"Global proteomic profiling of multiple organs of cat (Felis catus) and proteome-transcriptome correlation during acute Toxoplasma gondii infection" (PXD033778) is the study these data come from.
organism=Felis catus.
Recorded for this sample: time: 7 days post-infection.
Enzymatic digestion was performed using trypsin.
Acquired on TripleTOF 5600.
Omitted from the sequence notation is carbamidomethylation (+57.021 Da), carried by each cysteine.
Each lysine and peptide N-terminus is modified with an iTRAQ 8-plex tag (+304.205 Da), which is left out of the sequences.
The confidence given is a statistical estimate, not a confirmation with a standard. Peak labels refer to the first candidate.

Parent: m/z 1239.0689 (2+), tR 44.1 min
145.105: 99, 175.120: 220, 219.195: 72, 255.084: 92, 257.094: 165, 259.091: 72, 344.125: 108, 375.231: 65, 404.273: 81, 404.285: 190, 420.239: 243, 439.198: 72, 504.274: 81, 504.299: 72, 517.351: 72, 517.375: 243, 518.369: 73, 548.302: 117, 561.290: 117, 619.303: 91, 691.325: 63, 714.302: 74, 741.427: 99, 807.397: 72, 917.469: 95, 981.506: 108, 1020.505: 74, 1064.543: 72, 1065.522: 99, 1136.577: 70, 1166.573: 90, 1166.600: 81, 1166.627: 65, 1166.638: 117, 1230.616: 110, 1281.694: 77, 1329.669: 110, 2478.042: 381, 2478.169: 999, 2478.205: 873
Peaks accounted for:
mz,ion
420.239,b_1
175.120,y_1
548.302,b_2
561.290,y_5
917.469,y_9
1064.543,y_10
Top candidate: DQGSCGSCWAFGAVEAISDR
Confidence in the match: good, 90%
Error: +7.2 ppm; From protein: Cathepsin B (CTSB, A0ABI7WT34); Residues: 101-120; Taxon: Felis catus; Precursor neutral mass: 2476.123 Da